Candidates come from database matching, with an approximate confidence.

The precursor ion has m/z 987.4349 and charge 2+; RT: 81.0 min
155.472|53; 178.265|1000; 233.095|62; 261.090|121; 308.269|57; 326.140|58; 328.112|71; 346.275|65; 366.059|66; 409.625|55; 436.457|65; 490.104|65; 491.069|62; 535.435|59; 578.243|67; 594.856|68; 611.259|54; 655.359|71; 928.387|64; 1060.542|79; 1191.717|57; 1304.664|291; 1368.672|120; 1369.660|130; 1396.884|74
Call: MEDTEPFSAELLSAM[+15.9949]MR
ID confidence: less likely
Alternatives: MEDTEPFSAELLSAMM[+15.9949]R (less likely)
The fragments leave the site open.
Observed mass: 1972.855 Da
Annotation for the leading candidate:
- 233.095: a2
- 261.090: b2
- 611.259: y5
- 1060.542: y10-CH4SO
- 1304.664: y12-CH4SO
- 1368.672: y12

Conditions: Experimental condition: organism: Papio (baboon). Digestion of the proteins employed trypsin. Fragmentation was carried out by HCD, with Orbitrap Fusion Lumos as the instrument.